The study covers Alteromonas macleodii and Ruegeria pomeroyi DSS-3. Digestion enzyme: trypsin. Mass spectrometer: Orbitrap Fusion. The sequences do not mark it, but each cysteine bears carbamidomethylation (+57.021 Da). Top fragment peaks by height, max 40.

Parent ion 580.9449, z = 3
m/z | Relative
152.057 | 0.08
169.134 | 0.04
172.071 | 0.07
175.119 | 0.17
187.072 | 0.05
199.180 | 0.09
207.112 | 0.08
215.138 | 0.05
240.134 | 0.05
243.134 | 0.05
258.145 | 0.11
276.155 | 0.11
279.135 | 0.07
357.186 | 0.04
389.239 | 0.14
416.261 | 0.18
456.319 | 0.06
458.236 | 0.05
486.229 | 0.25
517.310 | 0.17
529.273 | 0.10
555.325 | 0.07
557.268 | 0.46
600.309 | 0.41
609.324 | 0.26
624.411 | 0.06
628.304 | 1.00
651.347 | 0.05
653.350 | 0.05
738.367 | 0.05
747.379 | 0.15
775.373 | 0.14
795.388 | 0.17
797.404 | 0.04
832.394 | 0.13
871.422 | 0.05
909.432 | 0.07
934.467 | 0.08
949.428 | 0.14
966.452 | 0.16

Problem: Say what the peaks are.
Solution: y2 +EK = 276.155, y3 +L = 389.239, y5 +GY = 609.324, y6 +E = 738.367, y7 +G = 795.388, y8 +N = 909.432, y9 +G = 966.452, b3 +REA = 357.186, b4 +E = 486.229, b5 +A = 557.268, b5^2 = 279.135, b6 +A = 628.304, b7 +F = 775.373, b8 +G = 832.394, y2-H2O = 258.145, y9-NH3 = 949.428, a4 = 458.236, a5 = 529.273, a6 = 600.309, a7 = 747.379, internal GN = 172.071, internal GE = 187.072, internal LE-CO = 215.138, internal LE = 243.134

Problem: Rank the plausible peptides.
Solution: REAEAAFGNGEGYLEK (99%)